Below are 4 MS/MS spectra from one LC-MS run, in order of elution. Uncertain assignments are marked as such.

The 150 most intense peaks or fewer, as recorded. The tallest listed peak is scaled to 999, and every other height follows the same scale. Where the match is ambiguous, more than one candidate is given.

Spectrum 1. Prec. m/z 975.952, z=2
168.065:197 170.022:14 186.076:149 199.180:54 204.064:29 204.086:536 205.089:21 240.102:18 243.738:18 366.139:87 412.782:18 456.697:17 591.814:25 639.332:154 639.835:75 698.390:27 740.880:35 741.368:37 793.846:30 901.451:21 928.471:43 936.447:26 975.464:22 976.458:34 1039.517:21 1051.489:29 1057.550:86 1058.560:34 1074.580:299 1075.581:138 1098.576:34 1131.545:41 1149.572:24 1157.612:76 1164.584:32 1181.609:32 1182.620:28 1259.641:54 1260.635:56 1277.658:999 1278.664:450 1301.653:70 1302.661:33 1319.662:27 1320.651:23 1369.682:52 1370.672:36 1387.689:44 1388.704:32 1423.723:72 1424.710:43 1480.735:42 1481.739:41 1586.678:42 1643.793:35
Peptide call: LIDNN(HexNAc2Hex2Fuc1)KTEK 90%
Backbone bonds with an ion: 2 of 8 | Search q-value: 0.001
Explained peaks:
168.065,HexNAc-2H2O
186.076,HexNAc-H2O
199.180,a2
204.086,HexNAc
205.089,HexNAc isotope
366.139,HexHexNAc
639.332,Y1^2+
639.835,Y1^2+ isotope
698.390,b6
740.880,Y2^2+
928.471,b8
1074.580,Y0
1075.581,Y0 isotope
1277.658,Y1
1278.664,Y1 isotope
1423.723,Y1+Fuc
1480.735,Y2
1481.739,Y2 isotope

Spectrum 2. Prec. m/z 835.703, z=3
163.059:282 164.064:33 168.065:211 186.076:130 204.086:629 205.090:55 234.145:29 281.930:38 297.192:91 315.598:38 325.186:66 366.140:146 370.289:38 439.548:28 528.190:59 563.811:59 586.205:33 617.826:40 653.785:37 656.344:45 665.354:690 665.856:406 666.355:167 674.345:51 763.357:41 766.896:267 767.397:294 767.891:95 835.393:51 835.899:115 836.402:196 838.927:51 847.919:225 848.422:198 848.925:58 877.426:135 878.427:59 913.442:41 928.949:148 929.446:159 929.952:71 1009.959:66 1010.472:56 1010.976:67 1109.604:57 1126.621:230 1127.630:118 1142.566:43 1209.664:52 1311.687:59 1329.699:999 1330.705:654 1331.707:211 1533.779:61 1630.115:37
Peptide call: GPGIKPN(HexNAc2Hex6)QTSK 90%
Backbone bonds with an ion: 3 of 10 | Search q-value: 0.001
Explained peaks:
168.065,HexNAc-2H2O
186.076,HexNAc-H2O
204.086,HexNAc
205.090,HexNAc isotope
234.145,y2
297.192,a4
325.186,b4
366.140,HexHexNAc
528.190,Hex2HexNAc
563.811,Y0^2+
656.344,y6-H2O
665.354,Y1^2+
665.856,Y1^2+ isotope
666.355,Y1^2+ 2nd isotope
674.345,y6
766.896,Y2^2+
767.397,Y2^2+ isotope
847.919,Y3^2+
848.422,Y3^2+ isotope
848.925,Y3^2+ 2nd isotope
928.949,Y4^2+
929.446,Y4^2+ isotope
929.952,Y4^2+ 2nd isotope
1009.959,Y5^2+
1126.621,Y0
1127.630,Y0 isotope
1329.699,Y1
1330.705,Y1 isotope
1331.707,Y1 2nd isotope

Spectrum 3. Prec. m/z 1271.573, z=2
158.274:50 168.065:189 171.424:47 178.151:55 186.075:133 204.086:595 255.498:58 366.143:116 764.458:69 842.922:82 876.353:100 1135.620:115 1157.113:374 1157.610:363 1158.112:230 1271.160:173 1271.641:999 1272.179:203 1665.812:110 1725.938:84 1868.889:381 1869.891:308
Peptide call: none found

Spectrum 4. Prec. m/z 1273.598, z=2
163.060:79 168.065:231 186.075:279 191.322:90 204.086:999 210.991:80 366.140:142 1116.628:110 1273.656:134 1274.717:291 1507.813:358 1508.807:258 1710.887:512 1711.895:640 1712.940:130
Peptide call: unidentified

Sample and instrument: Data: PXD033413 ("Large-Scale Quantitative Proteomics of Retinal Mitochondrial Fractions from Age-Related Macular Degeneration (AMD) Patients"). The biological material was derived from Homo sapiens. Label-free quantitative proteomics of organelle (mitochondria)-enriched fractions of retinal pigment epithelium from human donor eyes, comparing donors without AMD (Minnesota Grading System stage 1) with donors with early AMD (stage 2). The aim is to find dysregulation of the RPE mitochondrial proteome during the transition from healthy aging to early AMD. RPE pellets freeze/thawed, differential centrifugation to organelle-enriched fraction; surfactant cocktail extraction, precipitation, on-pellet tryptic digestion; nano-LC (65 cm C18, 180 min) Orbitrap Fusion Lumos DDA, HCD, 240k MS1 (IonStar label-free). The proteins were cleaved with trypsin. These spectra were measured on Orbitrap Fusion Lumos.